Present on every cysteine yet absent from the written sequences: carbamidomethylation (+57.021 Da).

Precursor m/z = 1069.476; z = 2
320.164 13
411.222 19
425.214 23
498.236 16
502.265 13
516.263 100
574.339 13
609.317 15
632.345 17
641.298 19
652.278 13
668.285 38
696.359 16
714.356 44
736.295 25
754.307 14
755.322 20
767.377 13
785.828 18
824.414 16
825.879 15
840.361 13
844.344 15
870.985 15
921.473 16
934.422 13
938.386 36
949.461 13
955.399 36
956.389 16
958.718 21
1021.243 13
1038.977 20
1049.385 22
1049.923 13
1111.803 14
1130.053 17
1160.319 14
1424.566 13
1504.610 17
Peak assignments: 516.263 [y(5)], 714.356 [y(7)], 668.285 [internal PEDQPT], 938.386 [b(8)-NH3], 955.399 [b(8)], 736.295 [b(6)-H2O], 411.222 [internal PAIE], 1504.610 [b(13)-NH3], 824.414 [y(8)-H2O], 696.359 [y(7)-H2O], 609.317 [internal PTPAIE], 754.307 [b(6)], 1424.566 [b(12)]
Sequence: FTGFWDSNPEDQPTPAIES
P(correct): 0.60
Competing matches: other - 0.40
Precursor neutral mass: 2136.937 Da

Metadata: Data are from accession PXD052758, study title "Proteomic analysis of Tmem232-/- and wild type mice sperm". The sample originates from Mus musculus. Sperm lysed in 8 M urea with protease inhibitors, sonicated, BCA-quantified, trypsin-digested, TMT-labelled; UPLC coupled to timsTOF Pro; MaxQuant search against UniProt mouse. Digest: trypsin. For these measurements the instrument was timsTOF Pro. Charge deconvolution was applied to those fragments whose charge was readable.